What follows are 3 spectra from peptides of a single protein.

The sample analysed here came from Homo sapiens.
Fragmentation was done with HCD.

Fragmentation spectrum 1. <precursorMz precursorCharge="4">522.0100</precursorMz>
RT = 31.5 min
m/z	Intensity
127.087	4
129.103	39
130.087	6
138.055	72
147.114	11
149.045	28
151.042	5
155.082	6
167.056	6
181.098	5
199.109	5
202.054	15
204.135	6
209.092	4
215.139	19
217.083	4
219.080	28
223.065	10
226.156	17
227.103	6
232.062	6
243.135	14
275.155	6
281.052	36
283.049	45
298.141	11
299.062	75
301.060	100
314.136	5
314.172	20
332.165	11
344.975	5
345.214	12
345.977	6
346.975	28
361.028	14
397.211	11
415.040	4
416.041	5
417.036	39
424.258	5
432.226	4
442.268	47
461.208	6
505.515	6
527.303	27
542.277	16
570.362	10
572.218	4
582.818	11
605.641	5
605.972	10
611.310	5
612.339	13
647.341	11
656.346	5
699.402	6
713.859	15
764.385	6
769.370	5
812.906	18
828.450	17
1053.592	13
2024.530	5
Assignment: AM[+15.9949]LEPTDEEPKEEKPPTK
ID confidence: confident, 99%
Identified fragments: 129.10 [y1-H2O], 130.09 [y1-NH3], 147.11 [y1], 155.08 [b2-CH4SO], 219.08 [b2], 314.14 [internal PTD], 332.17 [b3], 345.21 [y3], 397.21 [b4-CH4SO], 424.26 [y4-H2O], 442.27 [y4], 461.21 [b4], 527.30 [y9++], 542.28 [y14+++], 570.36 [y5], 572.22 [internal PTDEE], 582.82 [y10-H2O++], 612.34 [internal PKEEK], 647.34 [y11-H2O++], 656.35 [y11++], 699.40 [y6], 713.86 [y12++], 764.39 [y13++], 812.91 [y14++], 828.45 [y7], 1053.59 [y9]

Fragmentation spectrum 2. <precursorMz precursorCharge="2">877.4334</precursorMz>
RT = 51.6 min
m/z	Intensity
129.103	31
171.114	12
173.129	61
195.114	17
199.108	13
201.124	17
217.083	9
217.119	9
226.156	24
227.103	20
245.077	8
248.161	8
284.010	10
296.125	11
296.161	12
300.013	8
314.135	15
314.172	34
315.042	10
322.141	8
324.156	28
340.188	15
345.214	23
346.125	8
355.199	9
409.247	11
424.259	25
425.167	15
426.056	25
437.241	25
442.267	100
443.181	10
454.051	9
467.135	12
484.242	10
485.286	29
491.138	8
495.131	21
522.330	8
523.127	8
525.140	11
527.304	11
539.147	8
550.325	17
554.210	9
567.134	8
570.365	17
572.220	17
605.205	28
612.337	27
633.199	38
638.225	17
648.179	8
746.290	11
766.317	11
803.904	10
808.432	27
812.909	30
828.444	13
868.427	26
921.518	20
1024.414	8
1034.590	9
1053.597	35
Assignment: EPTDEEPKEEKPPTK
ID confidence: confident, 99%
Identified fragments: 129.10 [y1-H2O], 199.11 [a2], 227.10 [b2], 248.16 [y2], 296.13 [internal PTD-H2O], 296.16 [internal PPT], 314.14 [internal PTD], 345.21 [y3], 346.13 [internal TDE], 355.20 [internal EPK], 424.26 [y4-H2O], 425.17 [b4-H2O], 442.27 [y4], 443.18 [b4], 484.24 [internal EEPK], 527.30 [y9++], 554.21 [b5-H2O], 570.37 [y5], 572.22 [b5], 612.34 [internal PKEEK], 803.90 [y14-H2O++], 812.91 [y14++], 828.44 [y7], 868.43 [p-H2O++], 1053.60 [y9]

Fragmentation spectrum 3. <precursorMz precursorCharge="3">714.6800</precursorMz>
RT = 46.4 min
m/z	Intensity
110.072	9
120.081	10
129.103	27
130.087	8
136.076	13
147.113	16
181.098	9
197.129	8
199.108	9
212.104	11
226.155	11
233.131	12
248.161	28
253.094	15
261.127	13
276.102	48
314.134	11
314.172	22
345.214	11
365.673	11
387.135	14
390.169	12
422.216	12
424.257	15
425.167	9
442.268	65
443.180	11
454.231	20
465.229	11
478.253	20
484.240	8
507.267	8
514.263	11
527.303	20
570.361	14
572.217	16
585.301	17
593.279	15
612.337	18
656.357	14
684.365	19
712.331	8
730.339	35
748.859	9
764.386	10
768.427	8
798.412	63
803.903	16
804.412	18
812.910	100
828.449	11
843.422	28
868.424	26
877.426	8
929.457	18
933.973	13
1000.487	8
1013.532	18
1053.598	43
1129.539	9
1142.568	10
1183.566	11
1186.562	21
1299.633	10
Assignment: GAM[+15.9949]LEPTDEEPKEEKPPTK
ID confidence: confident, 99%
Identified fragments: 129.10 [y1-H2O], 130.09 [y1-NH3], 147.11 [y1], 212.10 [b3-CH4SO], 248.16 [y2], 276.10 [b3], 314.13 [internal PTD], 345.21 [y3], 390.17 [internal M[+15.9949]LE], 424.26 [y4-H2O], 442.27 [y4], 443.18 [internal EPTD], 454.23 [b5-CH4SO], 484.24 [internal EEPK], 527.30 [y9++], 570.36 [y5], 572.22 [internal PTDEE], 612.34 [internal PKEEK], 764.39 [y13++], 803.90 [y14-H2O++], 812.91 [y14++], 828.45 [y7], 868.42 [y15-H2O++], 877.43 [y15++], 933.97 [y16++], 1053.60 [y9]

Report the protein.
X antigen family member 2 (XAGE2, Q96GT9).

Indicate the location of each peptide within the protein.
GAMLEPTDEEPKEEKPPTK (24-42), AMLEPTDEEPKEEKPPTK (25-42), EPTDEEPKEEKPPTK (28-42).

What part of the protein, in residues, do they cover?
That is 19 of 111 residues, so 17%.